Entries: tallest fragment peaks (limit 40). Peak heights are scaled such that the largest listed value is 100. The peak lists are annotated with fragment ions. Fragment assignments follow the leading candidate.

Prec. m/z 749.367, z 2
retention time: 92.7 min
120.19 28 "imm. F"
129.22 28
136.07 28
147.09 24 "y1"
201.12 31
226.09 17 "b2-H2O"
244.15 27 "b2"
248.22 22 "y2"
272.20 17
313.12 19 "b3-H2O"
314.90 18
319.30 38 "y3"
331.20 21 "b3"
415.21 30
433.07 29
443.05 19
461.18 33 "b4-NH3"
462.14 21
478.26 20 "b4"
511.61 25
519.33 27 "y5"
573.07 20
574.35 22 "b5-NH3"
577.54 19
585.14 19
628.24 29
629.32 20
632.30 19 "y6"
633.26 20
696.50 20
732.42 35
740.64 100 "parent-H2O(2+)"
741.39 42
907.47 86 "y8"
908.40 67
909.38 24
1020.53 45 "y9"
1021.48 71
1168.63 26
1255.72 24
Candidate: QDSFLC(+57.02)DLTVATK
Confidence in the match: 0.99
Formula: C64H104N16O23S
Share of listed intensity explained: 45%
Cleavages seen: 9 of 12
Taxon: Danio rerio
Neutral mass: 1496.719 Da
Order not shown by the fragments: Q1-D2, C6-D7, T9-V10

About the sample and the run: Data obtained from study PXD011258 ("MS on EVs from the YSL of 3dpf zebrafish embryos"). Sample species: Danio rerio. The study characterises extracellular vesicles (exosomes) in zebrafish using CD63-pHluorin as a marker. EVs from cultured zebrafish fibroblasts were profiled first. Then EVs from dissociated 3 dpf embryos expressing CD63-pHluorin in the yolk syncytial layer were enriched by GFP-trap and compared with a background pull-down from non-expressing control embryos. Experimental condition: material: extracellular vesicles. Proteolytic enzyme: trypsin. Acquisition: HCD on LTQ Orbitrap. MS2 resolution: low (0.5 m/z tolerance).